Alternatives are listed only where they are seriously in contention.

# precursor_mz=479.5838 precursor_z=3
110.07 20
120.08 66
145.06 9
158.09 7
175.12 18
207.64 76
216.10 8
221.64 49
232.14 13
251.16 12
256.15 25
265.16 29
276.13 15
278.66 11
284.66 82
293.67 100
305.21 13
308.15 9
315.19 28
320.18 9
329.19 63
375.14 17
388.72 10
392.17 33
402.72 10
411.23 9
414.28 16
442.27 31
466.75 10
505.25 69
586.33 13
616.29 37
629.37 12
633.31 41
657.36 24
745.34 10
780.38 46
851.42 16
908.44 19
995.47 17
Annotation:
175.12	y1
232.14	y2
392.17	y3
505.25	y4
633.31	y5
780.38	y6
851.42	y7
908.44	y8
995.47	y9
442.27	b1
221.64	b1++
265.16	b2++
586.33	b3
293.67	b3++
657.36	b4
329.19	b4++
402.72	b5++
466.75	b6++
158.09	y1-NH3
375.14	y3-NH3
616.29	y5-NH3
256.15	b2-H2O++
284.66	b3-H2O++
320.18	b4-H2O++
414.28	a1
629.37	a4
145.06	int SG
216.10	int SGA
276.13	int FQ
110.07	imm. H
120.08	imm. F
305.21	cleaved tag
Proposed peptide: (tmtpro)-HSGAFQLC(cam)GR
Confidence: high, 99%
Other possibilities: none
Mods: a TMTpro tag on the N-terminus and carbamidomethylation on C8
Formula: C55[13C]7H98N18[15N]2O17S
Monoisotopic mass: 1435.7315 Da
Error: -1.3 ppm
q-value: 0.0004
Protein's organism: Homo sapiens

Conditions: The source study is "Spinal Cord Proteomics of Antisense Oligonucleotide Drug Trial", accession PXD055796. The biological material was derived from Homo sapiens. The sample was digested using trypsin. Fragmentation was carried out by HCD, with Orbitrap Astral as the instrument.